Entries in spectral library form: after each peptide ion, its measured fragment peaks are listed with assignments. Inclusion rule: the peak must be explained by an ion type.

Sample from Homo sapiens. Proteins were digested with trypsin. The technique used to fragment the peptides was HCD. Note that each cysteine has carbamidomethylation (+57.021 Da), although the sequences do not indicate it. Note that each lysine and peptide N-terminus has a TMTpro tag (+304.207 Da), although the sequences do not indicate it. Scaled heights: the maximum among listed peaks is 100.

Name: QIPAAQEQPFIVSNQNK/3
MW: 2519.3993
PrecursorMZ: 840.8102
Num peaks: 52
120.081 7 immonium F
141.102 2 int. PA-CO
169.097 6 int. PA
200.103 9 int. AQ
217.133 28 int. PF-CO
240.098 9 int. QE-H2O
240.134 6 int. PAA
245.128 38 int. PF
258.108 15 int. QE
305.215 16 cleaved tag
329.145 4 int. AQE
330.140 2 int. SNQ
358.211 16 int. PFI
368.156 4 int. QEQ-H2O
368.192 12 int. PAAQ
373.187 3 int. QPF
386.166 4 int. QEQ
405.280 3 a1
433.275 40 b1
451.322 23 y1
457.206 2 int. AQEQ
497.235 7 int. PAAQE
518.364 12 a2
546.358 100 b2
548.338 2 y2-NH3
565.364 26 y2
625.292 11 int. PAAQEQ
643.410 9 b3
676.395 7 y3-NH3
686.455 5 a4
693.422 12 y3
714.448 40 b4
757.491 3 a5
785.485 39 b5
790.440 4 y4-NH3
807.466 15 y4
876.483 2 y5-H2O
877.471 9 y5-NH3
885.547 3 a6
894.497 38 y5
913.544 22 b6
976.538 7 y6-NH3
993.566 21 y6
1014.591 3 a7
1042.586 21 b7
1089.622 2 y7-NH3
1106.650 5 y7
1142.649 4 a8
1153.621 2 b8-NH3
1170.644 30 b8
1333.744 4 y9-NH3
1350.769 8 y9
Probability: 0.99